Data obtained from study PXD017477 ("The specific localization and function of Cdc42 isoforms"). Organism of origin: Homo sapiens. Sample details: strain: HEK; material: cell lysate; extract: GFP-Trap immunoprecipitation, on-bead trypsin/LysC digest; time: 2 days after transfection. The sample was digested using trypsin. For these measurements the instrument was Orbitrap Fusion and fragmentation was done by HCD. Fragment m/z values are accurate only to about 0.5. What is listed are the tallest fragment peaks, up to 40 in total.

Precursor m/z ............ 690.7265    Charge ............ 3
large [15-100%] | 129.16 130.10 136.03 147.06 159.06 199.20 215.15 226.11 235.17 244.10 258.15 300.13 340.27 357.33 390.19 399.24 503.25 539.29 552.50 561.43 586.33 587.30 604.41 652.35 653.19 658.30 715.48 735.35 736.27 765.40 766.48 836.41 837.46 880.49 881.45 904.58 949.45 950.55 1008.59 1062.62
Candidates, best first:
1. (pyro)-QRVTAILDKLITMTINEK (prob. 99%)
PTMs: cyclisation to pyroglutamate on the N-terminus
Intensity explained: 65%
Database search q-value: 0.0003
Organism: Homo sapiens
Stretches of unproven order: Q1-A5, N16-E17
Ion assignments:
m/z 147.06: y(1)
m/z 390.19: y(3)
m/z 503.25: y(4)
m/z 604.41: y(5)
m/z 735.35: y(6)
m/z 836.41: y(7)
m/z 949.45: y(8)
m/z 1062.62: y(9)
m/z 539.29: b(5)
m/z 652.35: b(6)
m/z 765.40: b(7)
m/z 880.49: b(8)
m/z 1008.59: b(9)
m/z 561.43: b(10) 2+
m/z 129.16: y(1)-H2O
m/z 258.15: y(2)-H2O
m/z 586.33: y(5)-H2O
m/z 552.50: b(10)-H2O 2+
m/z 837.46: y(7) isotope
m/z 881.45: b(8) isotope
m/z 950.55: y(8) isotope